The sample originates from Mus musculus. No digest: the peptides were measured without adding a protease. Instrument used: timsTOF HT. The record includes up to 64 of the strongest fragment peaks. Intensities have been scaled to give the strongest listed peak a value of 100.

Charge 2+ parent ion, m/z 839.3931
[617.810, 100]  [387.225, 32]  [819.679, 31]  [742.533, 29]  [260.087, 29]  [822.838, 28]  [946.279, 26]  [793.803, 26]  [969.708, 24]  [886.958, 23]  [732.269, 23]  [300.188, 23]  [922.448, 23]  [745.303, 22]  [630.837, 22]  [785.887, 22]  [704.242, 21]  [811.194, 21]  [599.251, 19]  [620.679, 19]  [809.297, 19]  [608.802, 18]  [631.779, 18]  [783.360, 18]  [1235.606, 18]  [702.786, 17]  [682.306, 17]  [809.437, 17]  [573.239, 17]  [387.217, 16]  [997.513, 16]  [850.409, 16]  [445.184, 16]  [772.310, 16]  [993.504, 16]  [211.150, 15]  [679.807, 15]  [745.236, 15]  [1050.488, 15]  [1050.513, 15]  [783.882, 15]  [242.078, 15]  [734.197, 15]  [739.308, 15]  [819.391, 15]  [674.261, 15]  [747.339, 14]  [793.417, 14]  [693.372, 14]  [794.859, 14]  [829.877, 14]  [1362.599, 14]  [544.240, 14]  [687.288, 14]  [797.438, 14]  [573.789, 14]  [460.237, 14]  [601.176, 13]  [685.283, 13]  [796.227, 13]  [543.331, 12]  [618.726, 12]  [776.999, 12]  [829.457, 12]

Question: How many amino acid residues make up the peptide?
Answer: Length: 17 residues.

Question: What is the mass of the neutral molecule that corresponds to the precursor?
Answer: 1676.772 Da. Working: subtract the proton mass 1.00728 from the m/z, then multiply by 2.

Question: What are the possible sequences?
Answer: (ac)-AASGDPGSAESYRSPLA
Estimated probability: 99%

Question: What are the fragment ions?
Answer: {"242.078": "internal SGD-H2O", "260.087": "internal SGD", "300.188": "y3", "387.225": "y4", "543.331": "y5", "608.802": "y12-H2O++", "617.810": "y12++", "685.283": "b8", "747.339": "y15++", "793.417": "y7", "794.859": "b16++", "922.448": "y8", "993.504": "y9"}

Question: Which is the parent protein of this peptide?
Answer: Adenylosuccinate lyase (Adsl, P54822), residues 2 to 18.